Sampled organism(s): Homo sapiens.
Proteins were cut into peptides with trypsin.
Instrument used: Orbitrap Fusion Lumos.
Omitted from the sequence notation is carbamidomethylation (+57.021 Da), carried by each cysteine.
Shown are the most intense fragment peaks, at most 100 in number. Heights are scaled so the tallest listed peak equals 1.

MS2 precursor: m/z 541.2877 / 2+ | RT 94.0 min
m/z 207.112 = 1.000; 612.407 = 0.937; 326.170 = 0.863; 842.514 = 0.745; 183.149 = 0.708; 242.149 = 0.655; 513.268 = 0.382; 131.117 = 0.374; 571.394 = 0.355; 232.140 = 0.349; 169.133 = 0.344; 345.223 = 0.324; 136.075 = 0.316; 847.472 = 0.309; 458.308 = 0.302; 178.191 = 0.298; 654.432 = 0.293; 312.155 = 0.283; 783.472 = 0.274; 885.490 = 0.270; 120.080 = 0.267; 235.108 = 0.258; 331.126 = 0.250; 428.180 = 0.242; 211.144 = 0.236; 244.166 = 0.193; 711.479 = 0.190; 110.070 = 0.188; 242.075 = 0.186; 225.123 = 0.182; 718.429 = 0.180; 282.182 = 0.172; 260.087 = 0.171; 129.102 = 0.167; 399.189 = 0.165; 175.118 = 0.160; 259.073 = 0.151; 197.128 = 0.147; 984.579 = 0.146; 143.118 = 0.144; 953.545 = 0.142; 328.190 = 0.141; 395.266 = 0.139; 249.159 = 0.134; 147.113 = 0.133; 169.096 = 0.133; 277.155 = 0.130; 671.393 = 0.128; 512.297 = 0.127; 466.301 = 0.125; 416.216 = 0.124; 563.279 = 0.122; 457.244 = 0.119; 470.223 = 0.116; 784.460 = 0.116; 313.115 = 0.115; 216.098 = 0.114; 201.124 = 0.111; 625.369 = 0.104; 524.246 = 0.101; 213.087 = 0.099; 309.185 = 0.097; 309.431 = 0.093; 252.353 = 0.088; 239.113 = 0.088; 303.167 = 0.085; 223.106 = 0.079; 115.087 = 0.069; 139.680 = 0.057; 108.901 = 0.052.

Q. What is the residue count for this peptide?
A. The peptide is 9 residues long.

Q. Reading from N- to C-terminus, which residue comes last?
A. That is arginine (R).

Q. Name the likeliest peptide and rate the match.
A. SFEM(+15.99)LILGR
Reliability: confident
Other possibilities: n/a

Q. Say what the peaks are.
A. immonium F (120.08); y1 (175.12); a2 (207.11); y2 (232.14); b2 (235.11); y3 (345.22); y4 (458.31); y5 (571.39); y6-64 (654.43); y6 (718.43); y7-64 (783.47); y7 (847.47)

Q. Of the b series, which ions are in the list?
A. b2.

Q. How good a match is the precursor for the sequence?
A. From the calculated m/z, 541.2892, an error of -2.7 ppm follows.

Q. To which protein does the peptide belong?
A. Solute carrier family 2, facilitated glucose transporter member 1 (SLC2A1, P11166), residues 118 to 126.